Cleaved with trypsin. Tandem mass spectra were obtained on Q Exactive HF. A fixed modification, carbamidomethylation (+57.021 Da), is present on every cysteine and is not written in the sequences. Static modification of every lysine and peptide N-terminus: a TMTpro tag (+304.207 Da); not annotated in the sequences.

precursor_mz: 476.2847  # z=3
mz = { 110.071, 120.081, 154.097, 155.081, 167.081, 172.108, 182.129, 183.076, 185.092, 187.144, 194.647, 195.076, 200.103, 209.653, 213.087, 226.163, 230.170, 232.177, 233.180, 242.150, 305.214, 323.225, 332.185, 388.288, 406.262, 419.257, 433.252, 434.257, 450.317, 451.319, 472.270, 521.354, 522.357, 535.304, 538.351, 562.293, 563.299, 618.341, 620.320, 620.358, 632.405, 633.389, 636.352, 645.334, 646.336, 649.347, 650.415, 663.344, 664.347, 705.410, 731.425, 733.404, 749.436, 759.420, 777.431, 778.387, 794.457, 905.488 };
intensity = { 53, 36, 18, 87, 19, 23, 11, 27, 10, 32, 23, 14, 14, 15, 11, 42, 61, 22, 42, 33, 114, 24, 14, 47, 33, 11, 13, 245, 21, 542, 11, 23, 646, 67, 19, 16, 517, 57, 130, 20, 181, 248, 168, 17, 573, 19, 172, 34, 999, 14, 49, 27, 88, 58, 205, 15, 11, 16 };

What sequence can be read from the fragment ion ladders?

The neutral mass of the precursor (m/z 476.2847, 3+) is 1425.832 Da.

Series: y; read from: C-terminus; start: water plus a proton (19.018):
y1 451.319: +432.301 = K(+304.21)
y2 522.357: +71.038 = A
y3 650.415: +128.058 = Q
Subtract the last y ion from the whole peptide (MH+): 776.42 = residues not identified by this step

Stepping through the b ions from the N-terminus, beginning from a proton (1.007):
b1 434.257: +433.250 = E with the terminal +304.21
b2 563.299: +129.042 = E
b3 664.347: +101.048 = T
b4 777.431: +113.084 = L/I
b5 905.488: +128.057 = Q
Difference between MH+ less water and the last b ion: 503.34 = a gap that could be A + K(+304.21)

The spectrum is assigned to EETLQAK, calculated mass 1425.832 Da. The masses do not tell L from I, so that choice is not read from the ladders.

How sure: high
Peak assignments:
mz,ion
172.108,internal QA-CO
200.103,internal QA
226.163,y1++
242.150,internal LQ
305.214,intact tag
406.262,a1+
434.257,b1+
451.319,y1+
522.357,y2+
535.304,a2+
563.299,b2+
632.405,y3-H2O+
633.389,y3-NH3+
636.352,a3+
646.336,b3-H2O+
650.415,y3+
664.347,b3+
749.436,a4+
759.420,b4-H2O+
777.431,b4+
905.488,b5+